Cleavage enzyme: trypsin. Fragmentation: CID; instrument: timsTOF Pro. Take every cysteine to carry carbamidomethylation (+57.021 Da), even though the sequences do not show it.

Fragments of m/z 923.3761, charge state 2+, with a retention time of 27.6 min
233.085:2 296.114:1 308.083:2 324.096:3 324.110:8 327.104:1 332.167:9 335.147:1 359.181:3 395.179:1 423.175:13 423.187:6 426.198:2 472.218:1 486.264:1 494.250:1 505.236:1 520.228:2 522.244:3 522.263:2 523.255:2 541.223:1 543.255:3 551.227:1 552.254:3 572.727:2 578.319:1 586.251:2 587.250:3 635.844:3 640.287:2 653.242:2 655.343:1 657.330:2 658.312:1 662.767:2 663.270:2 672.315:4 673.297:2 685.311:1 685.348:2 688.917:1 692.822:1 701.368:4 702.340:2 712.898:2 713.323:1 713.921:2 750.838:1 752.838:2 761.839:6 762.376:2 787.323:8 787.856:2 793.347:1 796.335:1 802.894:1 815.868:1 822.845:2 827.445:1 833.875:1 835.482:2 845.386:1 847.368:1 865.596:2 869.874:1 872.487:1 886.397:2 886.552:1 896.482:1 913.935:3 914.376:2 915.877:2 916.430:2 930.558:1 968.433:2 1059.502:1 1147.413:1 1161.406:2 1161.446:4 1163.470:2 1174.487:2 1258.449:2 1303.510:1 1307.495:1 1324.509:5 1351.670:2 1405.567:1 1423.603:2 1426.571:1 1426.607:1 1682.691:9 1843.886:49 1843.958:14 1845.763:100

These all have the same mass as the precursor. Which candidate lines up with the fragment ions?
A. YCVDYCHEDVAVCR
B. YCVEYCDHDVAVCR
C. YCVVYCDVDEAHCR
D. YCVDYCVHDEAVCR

Answer: C, YCVVYCDVDEAHCR. Matched fragment ions of the b and y series: 5 for A, 5 for B, 14 for C and 6 for D.

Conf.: confident, 99%
Annotation:
296.114 → a2
324.096 → b2
335.147 → y2
395.179 → a3
423.175 → b3
472.218 → y3
494.250 → a4
522.244 → b4
543.255 → y4
572.727 → y9-NH3^2
662.767 → y10^2
663.270 → y10^2 iso1
685.311 → b5
752.838 → y12-H2O^2
761.839 → y12^2
787.323 → y6
886.397 → y7
914.376 → precursor-H2O^2
1161.446 → y9
1174.487 → b9
1303.510 → b10
1307.495 → y10-NH3
1324.509 → y10
1405.567 → y11-H2O
1423.603 → y11
1682.691 → y13
1845.763 → precursor